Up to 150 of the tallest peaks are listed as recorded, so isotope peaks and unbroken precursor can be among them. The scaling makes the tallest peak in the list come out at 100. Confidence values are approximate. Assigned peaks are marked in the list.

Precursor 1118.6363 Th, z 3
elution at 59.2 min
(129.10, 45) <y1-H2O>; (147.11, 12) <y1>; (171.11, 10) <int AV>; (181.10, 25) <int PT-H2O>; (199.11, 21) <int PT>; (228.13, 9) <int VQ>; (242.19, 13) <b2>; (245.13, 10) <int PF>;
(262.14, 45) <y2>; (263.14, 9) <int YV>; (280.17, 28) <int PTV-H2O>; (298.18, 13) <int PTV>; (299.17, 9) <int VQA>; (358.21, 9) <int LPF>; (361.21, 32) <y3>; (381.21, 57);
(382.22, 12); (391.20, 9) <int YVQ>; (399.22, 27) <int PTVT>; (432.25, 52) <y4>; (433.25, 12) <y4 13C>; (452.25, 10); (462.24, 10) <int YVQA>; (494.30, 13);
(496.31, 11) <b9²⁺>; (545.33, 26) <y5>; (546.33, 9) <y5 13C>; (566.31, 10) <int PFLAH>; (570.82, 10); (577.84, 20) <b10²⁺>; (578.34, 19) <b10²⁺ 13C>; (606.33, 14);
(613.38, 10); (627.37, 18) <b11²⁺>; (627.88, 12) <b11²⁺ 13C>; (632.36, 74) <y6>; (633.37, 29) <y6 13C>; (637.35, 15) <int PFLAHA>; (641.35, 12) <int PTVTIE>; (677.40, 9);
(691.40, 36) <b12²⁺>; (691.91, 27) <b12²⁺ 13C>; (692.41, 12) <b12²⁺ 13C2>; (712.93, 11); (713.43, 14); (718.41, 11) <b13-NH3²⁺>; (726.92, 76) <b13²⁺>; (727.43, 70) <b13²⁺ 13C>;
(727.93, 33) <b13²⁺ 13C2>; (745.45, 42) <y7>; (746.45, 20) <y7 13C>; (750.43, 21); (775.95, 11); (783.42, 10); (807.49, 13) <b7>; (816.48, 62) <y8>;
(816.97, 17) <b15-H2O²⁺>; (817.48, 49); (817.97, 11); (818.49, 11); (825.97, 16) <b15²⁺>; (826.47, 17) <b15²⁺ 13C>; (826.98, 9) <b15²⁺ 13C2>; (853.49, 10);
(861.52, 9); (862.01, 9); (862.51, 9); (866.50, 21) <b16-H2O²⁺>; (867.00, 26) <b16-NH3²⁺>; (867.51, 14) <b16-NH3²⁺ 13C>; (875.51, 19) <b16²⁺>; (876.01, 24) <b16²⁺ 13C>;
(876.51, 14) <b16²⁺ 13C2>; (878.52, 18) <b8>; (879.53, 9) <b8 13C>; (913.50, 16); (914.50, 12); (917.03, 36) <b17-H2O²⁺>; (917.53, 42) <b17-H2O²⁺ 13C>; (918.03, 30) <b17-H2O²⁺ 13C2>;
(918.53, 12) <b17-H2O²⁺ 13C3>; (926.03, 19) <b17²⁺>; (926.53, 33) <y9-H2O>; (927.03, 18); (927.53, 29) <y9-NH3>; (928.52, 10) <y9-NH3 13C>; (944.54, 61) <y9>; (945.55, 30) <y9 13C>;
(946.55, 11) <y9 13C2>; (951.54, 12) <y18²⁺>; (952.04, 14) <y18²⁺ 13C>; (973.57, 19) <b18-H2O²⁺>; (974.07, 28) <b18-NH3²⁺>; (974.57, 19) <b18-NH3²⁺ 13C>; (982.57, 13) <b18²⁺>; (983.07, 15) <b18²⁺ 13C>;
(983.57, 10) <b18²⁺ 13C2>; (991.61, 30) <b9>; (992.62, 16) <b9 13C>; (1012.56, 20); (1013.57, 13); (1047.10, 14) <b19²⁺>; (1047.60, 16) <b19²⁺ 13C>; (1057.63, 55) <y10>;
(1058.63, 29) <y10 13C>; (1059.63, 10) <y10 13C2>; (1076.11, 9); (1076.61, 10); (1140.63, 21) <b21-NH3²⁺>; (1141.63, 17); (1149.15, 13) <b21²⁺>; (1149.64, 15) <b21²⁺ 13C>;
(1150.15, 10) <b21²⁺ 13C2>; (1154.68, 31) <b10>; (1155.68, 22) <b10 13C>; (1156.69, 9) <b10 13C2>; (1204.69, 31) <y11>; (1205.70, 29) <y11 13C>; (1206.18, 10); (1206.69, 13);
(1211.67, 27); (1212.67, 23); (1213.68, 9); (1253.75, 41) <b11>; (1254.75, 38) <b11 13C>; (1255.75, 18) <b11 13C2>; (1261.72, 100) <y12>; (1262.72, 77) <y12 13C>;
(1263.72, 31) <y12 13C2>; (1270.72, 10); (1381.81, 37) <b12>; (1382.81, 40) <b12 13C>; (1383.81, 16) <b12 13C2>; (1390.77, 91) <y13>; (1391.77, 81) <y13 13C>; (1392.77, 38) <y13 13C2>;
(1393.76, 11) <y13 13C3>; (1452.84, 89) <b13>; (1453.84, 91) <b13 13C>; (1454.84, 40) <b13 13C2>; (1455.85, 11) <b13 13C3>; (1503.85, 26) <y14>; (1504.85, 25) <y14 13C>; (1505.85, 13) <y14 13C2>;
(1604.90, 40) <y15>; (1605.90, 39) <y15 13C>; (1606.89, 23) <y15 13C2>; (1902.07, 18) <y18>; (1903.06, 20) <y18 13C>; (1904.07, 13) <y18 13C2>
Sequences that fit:
- KLPFLAHALYVQAPTVTIEGFLQALSLAVDK (very strong, 99%)
Modified residues: none | Mass error: +2.1 ppm

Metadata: The sample was obtained from Homo sapiens. Digestion protease: trypsin. The fragments were produced by HCD.